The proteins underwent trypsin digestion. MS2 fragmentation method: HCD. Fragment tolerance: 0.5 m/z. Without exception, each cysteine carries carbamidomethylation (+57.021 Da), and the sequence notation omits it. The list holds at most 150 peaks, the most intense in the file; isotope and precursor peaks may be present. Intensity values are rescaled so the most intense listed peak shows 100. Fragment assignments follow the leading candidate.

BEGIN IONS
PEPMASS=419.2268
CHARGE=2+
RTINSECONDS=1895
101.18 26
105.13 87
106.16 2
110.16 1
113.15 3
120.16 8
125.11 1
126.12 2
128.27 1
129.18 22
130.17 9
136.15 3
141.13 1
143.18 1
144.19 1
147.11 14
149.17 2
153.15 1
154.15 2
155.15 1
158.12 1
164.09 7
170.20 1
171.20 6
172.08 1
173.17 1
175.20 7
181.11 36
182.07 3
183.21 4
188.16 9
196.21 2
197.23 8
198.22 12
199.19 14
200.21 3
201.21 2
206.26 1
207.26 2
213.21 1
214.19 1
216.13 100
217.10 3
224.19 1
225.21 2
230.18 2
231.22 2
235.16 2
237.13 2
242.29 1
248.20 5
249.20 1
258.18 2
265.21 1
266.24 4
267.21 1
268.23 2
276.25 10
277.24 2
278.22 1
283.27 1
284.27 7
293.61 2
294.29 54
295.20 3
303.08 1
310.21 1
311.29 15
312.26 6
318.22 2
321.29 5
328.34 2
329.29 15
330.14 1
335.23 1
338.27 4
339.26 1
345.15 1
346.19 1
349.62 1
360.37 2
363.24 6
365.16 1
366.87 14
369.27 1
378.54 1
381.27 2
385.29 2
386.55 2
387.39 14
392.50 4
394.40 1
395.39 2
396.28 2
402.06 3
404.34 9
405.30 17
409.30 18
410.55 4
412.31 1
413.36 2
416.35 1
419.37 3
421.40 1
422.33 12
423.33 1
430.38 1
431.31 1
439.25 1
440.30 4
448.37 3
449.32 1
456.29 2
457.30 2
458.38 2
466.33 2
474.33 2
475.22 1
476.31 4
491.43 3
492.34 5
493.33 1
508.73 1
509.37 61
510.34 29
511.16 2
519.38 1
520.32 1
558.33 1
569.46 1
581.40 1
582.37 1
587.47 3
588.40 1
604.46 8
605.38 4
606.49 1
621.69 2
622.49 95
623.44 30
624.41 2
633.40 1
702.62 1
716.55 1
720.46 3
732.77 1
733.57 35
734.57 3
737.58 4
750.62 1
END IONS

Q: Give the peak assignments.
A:
b2 216.13
y5 622.49
y4 509.37
y2 294.29
y5 isotope 623.44
y1-H2O 129.18
y3-NH3 405.30
b3-H2O 311.29
b3 329.29
b2-NH3 199.19
y6-H2O²⁺ 366.87
y1 147.11
b2-H2O 198.22
y3 422.33
y2-H2O 276.25
a2 188.16
y3-H2O 404.34
y5-H2O 604.46
imm. F 120.16
y4-NH3 492.34
y4-H2O 491.43
y3 isotope 423.33
y4-NH3 isotope 493.33

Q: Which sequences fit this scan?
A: SQLSQFK (very strong, 99%)